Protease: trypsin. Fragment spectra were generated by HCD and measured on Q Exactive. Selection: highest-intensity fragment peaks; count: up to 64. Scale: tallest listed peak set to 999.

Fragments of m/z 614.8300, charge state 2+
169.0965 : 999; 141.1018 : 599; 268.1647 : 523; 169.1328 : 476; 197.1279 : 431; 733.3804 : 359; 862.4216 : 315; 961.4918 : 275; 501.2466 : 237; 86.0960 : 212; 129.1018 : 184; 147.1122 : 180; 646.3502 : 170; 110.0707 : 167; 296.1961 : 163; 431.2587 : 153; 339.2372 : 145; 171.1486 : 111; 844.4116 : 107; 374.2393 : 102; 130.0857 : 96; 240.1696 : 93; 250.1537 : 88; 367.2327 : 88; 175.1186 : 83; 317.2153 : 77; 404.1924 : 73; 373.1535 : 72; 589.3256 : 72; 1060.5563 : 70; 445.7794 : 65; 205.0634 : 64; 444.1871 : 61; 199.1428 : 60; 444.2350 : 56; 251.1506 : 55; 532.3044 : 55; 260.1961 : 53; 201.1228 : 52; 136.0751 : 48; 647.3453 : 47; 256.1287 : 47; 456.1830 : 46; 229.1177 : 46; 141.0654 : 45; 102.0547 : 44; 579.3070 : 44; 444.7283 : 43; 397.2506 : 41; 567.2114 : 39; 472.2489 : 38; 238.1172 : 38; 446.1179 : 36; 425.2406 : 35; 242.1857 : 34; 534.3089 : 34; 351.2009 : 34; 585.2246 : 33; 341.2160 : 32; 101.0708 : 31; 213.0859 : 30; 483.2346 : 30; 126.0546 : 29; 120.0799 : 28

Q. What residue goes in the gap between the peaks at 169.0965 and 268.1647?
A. For a gap of 99.0682, the match is valine (V), with residue mass 99.0684.

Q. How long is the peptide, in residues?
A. 14 residues in total.

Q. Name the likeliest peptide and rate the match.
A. APVVESGGTGGGLK (99%)

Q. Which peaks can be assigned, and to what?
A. y1 147.1122; y2 260.1961; y3 317.2153; y4 374.2393; y5 431.2587; y6 532.3044; y7 589.3256; y8 646.3502; y9 733.3804; y10 862.4216; y11 961.4918; y12 1060.5563; y13^2 579.3070; b2 169.0965; b3 268.1647; b4 367.2327; y1-18 129.1018; y1-17 130.0857; y2-18 242.1857; y10-18 844.4116; y11-18^2 472.2489; b3-18 250.1537; a2 141.1018; a3 240.1696; a4 339.2372; int(PV-28) 169.1328; int(VV-28) 171.1486; int(PV) 197.1279; int(VV) 199.1428; int(VE-28) 201.1228; int(VE) 229.1177; int(PVV) 296.1961; int(PVVE) 425.2406; Imm-L/I 86.0960; Imm-E 102.0547

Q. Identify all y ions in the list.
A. y1, y2, y3, y4, y5, y6, y7, y8, y9, y10, y11, y12 and y13.